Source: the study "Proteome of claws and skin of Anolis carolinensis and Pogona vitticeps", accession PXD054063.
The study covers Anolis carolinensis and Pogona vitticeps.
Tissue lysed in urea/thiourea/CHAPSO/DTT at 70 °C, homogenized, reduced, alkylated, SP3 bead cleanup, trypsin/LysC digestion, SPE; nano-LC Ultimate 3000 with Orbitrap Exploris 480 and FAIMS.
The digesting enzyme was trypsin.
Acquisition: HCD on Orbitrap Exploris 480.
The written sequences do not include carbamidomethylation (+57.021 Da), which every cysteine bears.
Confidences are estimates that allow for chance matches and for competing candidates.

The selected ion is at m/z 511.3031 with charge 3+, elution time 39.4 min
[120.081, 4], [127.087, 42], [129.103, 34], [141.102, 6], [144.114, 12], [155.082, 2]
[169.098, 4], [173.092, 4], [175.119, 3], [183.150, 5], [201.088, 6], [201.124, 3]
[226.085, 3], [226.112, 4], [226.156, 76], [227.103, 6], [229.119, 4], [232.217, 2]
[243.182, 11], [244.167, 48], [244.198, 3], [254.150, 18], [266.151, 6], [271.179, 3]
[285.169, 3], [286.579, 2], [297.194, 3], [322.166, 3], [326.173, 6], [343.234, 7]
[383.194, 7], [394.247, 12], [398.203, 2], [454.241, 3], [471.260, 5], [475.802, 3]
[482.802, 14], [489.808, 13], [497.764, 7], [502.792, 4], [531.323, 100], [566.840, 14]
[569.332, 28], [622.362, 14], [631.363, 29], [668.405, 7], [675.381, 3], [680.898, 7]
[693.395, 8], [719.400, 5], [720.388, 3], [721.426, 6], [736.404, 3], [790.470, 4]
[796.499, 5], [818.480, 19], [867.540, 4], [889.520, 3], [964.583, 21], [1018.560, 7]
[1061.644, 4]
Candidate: K[+43.0058]VEAPPAKVPEVPK
Est. probability: 75%
Next best: [+43.0058]-KVEAPPAKVPEVPK, 15%
Same sequence; the site is what is uncertain.
Measured neutral mass: 1530.887 Da
Peak labels (best match): [(127.087, "b2-H2O++"), (129.103, "y1-H2O"), (141.102, "internal-AP-CO"), (144.114, "a1"), (169.098, "internal-AP"), (173.092, "internal-EA-CO"), (201.088, "internal-EA"), (201.124, "internal-VE-CO"), (226.156, "y2-H2O"), (227.103, "internal-PE"), (229.119, "internal-VE"), (243.182, "a2"), (244.167, "y2"), (254.150, "b2-NH3"), (266.151, "internal-APP"), (271.179, "b2"), (285.169, "y5++"), (297.194, "internal-PAK"), (326.173, "internal-VPE"), (343.234, "y3"), (383.194, "b3-NH3"), (394.247, "internal-PPAK"), (471.260, "b4"), (482.802, "y9++"), (531.323, "y10++"), (566.840, "y11++"), (569.332, "y5"), (622.362, "y12-H2O++"), (631.363, "y12++"), (668.405, "y6"), (680.898, "y13++"), (693.395, "b13++"), (736.404, "b7"), (796.499, "y7"), (867.540, "y8"), (964.583, "y9"), (1061.644, "y10")]